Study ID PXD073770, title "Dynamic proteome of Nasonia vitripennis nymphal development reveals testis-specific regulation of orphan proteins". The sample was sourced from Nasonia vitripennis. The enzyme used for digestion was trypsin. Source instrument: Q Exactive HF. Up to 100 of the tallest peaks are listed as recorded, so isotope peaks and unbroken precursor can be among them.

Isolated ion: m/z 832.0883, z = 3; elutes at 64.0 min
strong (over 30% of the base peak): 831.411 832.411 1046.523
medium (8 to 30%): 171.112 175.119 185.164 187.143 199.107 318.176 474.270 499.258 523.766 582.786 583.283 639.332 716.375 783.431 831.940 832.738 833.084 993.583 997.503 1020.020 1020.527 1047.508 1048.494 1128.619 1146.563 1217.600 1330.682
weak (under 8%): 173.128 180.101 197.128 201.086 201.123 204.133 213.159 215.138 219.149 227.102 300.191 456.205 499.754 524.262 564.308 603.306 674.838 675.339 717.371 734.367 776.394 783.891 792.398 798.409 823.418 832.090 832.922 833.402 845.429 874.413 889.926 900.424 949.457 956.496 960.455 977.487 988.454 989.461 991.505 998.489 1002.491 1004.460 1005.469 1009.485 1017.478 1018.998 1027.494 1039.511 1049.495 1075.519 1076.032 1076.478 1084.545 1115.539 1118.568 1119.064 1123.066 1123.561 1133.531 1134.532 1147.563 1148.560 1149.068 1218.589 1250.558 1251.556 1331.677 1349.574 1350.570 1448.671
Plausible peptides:
1) TPEQGAQTTIHLAVSDELEGVNGK [0.99]
Mods: none
Molecular formula: C105H172N30O40
Calculated monoisotopic mass: 2493.2347 Da
Precursor mass error: +3.3 ppm
Matched intensity: 29%
Cleavages seen: 16 of 23
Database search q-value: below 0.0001
Protein match: Retinol dehydrogenase 14 (100123849, A0A7M7TDV8)
Organism: Nasonia vitripennis
Measured neutral mass: 2493.243 Da
Ions assigned: a2 171.112, b2 199.107, y2 204.133, y3 318.176, b4 456.205, y5 474.270, b11++ 582.786, b11++ M+1 583.283, y6 603.306, b12++ 639.332, b13++ 674.838, b13++ M+1 675.339, y14++ 734.367, y8 845.429, b17++ 889.926, y9 960.455, y19++ 991.505, b19-NH3++ 1002.491, b10-H2O 1009.485, y20++ 1020.020, y20++ M+1 1020.527, b10 1027.494, b20++ 1039.511, y10 1047.508, y21-NH3++ 1075.519, y11 1146.563, y11 M+1 1147.563, y11 M+2 1148.560, y12 1217.600, y13 1330.682, y13 M+1 1331.677